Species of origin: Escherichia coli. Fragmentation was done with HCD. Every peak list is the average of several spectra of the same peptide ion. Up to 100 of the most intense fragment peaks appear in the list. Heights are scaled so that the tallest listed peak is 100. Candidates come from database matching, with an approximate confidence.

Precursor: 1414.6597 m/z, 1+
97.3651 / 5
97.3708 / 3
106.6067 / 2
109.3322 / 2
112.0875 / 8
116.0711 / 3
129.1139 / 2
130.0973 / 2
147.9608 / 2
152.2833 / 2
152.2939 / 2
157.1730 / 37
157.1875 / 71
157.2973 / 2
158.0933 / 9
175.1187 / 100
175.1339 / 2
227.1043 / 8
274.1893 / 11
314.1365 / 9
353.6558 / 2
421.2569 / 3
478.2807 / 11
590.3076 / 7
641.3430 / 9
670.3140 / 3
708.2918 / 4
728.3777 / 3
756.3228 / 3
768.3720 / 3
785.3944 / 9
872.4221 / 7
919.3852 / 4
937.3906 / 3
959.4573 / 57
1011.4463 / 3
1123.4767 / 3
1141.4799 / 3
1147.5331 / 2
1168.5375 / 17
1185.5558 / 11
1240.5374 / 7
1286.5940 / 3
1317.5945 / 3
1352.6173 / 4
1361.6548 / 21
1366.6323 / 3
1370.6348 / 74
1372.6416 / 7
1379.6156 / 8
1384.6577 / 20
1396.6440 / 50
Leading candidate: GATPESSGSYGFVR
Estimated probability: 99%
Modified residues: none
Elemental formula: C61H91N17O22
Explained intensity: 53%
Taxon: Escherichia coli
Order not fixed by the main ion series: G1-A2, P4-E5
Peaks accounted for: 112.0875 -> immonium R-NH3, 129.1139 -> immonium R, 175.1187 -> y1, 227.1043 -> internal PE, 274.1893 -> y2, 314.1365 -> internal PES, 421.2569 -> y3, 478.2807 -> y4, 641.3430 -> y5, 728.3777 -> y6, 756.3228 -> b9-H2O, 768.3720 -> y7-NH3, 785.3944 -> y7, 872.4221 -> y8, 919.3852 -> b10-H2O, 937.3906 -> b10, 959.4573 -> y9, 1123.4767 -> b12-H2O, 1141.4799 -> b12, 1168.5375 -> y11-NH3, 1185.5558 -> y11, 1240.5374 -> b13, 1286.5940 -> y12, 1396.6440 -> prec-H2O